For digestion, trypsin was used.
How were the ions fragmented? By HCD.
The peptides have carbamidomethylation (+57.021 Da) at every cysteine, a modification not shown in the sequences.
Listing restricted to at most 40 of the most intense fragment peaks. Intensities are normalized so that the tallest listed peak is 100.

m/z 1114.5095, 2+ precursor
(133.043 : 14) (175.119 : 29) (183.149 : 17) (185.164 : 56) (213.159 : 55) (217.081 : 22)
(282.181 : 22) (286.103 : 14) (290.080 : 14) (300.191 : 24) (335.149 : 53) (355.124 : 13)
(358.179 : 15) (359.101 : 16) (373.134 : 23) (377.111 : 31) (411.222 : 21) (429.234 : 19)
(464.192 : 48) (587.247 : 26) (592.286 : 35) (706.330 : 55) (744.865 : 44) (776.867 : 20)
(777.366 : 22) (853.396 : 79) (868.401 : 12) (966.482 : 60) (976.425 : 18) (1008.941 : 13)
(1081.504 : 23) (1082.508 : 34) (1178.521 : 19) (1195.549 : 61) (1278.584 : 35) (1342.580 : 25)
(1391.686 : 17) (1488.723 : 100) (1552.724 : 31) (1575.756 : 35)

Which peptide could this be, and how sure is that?
VLSECSPLM(+15.99)NDIFNKECR
How sure: 99%

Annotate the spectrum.
immonium C(cam) 133.043; y1 175.119; a2 185.164; b2 213.159; SE internal 217.081; b3-18 282.181; EC internal 290.080; b3 300.191; y2 335.149; PLM(+15.99) internal 358.179; SEC-18 internal 359.101; SEC internal 377.111; b4-18 411.222; b4 429.234; y3 464.192; PLM(+15.99)ND internal 587.247; y4 592.286; y5 706.330; y12-64^2 744.865; y12^2 776.867; y12^2 13C 777.366; y6 853.396; y7 966.482; y8 1081.504; prec-64^2 1082.508; y9-17 1178.521; y9 1195.549; y10-64 1278.584; y10 1342.580; y12-64 1488.723; y12 1552.724; y13-64 1575.756

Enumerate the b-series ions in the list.
b2, b3 and b4.